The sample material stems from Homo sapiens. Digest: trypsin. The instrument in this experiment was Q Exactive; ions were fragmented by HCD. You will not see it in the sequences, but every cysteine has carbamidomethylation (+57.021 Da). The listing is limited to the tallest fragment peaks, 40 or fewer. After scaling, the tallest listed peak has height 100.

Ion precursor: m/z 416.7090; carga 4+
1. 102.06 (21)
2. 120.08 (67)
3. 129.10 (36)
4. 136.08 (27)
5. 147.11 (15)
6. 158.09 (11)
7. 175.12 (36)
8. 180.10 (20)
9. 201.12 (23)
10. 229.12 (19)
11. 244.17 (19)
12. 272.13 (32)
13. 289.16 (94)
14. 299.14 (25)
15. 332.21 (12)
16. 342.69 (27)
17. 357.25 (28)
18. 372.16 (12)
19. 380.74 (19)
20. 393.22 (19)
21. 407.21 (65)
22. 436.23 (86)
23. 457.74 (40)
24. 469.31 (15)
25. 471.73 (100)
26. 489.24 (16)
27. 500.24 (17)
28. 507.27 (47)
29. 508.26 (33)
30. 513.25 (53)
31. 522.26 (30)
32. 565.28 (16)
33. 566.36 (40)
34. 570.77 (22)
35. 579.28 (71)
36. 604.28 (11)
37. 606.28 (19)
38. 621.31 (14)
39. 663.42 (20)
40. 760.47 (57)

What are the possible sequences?
RRELEEETNAFNR (0.99)

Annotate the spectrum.
102.06 immonium E, 120.08 immonium F, 158.09 y1-NH3, 175.12 y1, 272.13 y2-NH3, 289.16 y2, 342.69 b5^2, 407.21 b6^2, 436.23 y3, 471.73 b7^2, 507.27 y4, 513.25 b8-H2O^2, 522.26 b8^2, 570.77 b9-NH3^2, 579.28 b9^2, 604.28 y5-NH3, 606.28 b10-NH3^2, 621.31 y5
Likely co-fragmented peptide: VEIM[Oxidation]PPPPKPK (3+, m/z 416.91): 147.11 y1, 229.12 b2, 244.17 y2, 469.31 y4, 489.24 b4, 566.36 y5, 663.42 y6, 760.47 y7